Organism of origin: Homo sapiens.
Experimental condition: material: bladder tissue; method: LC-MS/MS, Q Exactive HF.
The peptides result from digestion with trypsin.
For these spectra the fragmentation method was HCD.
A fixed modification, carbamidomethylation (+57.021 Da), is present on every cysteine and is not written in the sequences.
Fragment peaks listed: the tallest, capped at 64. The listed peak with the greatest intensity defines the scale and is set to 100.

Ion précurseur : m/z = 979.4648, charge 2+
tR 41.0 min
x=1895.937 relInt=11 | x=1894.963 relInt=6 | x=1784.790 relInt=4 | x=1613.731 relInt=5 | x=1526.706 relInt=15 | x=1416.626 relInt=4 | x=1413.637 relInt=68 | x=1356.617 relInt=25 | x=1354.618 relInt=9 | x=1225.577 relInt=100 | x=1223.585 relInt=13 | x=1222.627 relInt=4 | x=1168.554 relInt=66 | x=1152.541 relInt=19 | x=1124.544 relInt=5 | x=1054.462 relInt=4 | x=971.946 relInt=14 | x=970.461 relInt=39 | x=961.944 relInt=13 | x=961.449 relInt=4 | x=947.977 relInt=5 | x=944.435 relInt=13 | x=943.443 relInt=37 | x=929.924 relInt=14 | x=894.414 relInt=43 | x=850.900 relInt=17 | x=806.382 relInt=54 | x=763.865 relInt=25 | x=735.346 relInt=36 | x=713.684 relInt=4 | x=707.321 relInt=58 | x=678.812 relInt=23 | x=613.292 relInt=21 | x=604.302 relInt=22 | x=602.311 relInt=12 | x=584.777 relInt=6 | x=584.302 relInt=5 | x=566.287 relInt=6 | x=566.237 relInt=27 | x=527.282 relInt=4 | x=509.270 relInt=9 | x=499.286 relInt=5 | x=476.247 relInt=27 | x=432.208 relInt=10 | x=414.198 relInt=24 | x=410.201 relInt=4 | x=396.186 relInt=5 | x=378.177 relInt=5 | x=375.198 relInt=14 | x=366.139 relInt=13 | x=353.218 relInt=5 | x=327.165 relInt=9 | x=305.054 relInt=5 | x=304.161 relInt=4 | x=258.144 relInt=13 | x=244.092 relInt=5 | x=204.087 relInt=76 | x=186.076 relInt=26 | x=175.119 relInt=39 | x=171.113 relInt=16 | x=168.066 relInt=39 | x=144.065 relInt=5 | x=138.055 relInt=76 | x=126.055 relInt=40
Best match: VASSSLGMGPQHAMQTAER
Match probability: 0.99
Close rivals: n/a
Modifications: none | Theoretical neutral mass: 1956.9146 Da | Precursor error: +0.2 ppm | Share of listed intensity explained: 67% | From protein: DNA topoisomerase 3-beta-1 (TOP3B, O95985) | Measured neutral mass: 1956.915 Da | Order not shown by the fragments: P10-Q11
Assignments: 171.113 = b2; 175.119 = y1; 258.144 = b3; 304.161 = y2; 327.165 = b4-H2O; 375.198 = y3; 414.198 = b5-H2O; 432.208 = b5; 476.247 = y4; 527.282 = b6-H2O; 584.302 = b7-H2O; 584.777 = y10^2+; 602.311 = b7; 604.302 = y5; 613.292 = y11^2+; 678.812 = y12^2+; 707.321 = y13^2+; 735.346 = y6; 763.865 = y14^2+; 806.382 = y7; 850.900 = y16^2+; 894.414 = y17^2+; 929.924 = y18^2+; 943.443 = y8; 970.461 = precursor-H2O^2+; 1054.462 = y9-NH3; 1152.541 = b12; 1168.554 = y10; 1223.585 = b13; 1225.577 = y11; 1354.618 = b14; 1356.617 = y12; 1413.637 = y13; 1526.706 = y14